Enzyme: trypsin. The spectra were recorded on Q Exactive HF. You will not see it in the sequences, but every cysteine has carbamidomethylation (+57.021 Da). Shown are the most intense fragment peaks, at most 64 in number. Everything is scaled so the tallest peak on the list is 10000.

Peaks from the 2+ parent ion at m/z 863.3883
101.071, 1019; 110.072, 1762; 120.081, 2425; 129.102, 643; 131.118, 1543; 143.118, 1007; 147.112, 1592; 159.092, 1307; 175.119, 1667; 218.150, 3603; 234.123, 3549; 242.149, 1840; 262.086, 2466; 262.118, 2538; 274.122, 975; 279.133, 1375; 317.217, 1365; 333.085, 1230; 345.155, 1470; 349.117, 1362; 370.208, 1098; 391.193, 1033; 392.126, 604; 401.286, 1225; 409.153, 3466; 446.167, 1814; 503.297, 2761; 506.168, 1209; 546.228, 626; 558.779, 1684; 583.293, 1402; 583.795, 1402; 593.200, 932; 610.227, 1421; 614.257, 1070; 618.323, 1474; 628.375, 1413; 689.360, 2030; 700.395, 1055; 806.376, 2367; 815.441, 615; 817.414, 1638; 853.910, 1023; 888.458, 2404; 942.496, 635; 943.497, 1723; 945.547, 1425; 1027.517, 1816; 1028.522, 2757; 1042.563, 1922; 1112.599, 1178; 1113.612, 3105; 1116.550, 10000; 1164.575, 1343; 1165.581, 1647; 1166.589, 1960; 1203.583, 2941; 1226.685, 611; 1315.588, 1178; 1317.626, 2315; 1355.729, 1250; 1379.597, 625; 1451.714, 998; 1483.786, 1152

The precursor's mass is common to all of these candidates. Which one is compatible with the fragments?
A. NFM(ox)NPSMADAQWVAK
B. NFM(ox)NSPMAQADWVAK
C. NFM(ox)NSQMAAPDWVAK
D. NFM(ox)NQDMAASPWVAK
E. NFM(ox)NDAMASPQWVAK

Candidate B, NFM(ox)NSPMAQADWVAK.

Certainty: very high
Interpreted peaks: {"y1": 147.112, "y2": 218.150, "y3": 317.217, "y4": 503.297, "y5": 618.323, "y6": 689.360, "y7": 817.414, "y8": 888.458, "y10": 1116.550, "y10²⁺": 558.779, "y11": 1203.583, "y12": 1317.626, "b2": 262.118, "b3": 409.153, "b5": 610.227, "y1-H2O": 129.102, "b3-CH4SO": 345.155, "b3-NH3": 392.126, "b4-NH3": 506.168, "b5-CH4SO": 546.228, "b5-NH3": 593.200, "a2": 234.123, "internal-M(ox)N": 262.086, "internal-M(ox)NS": 349.117, "internal-PMAQAD": 614.257, "imm. Q": 101.071, "imm. F": 120.081, "imm. W": 159.092}
Another precursor seems to contribute: ICGDIHGQYYDLLR/2 at m/z 861.91, with y1 175.119, b2 274.122, y3 401.286, b4 446.167, y8 1027.517, y9 1164.575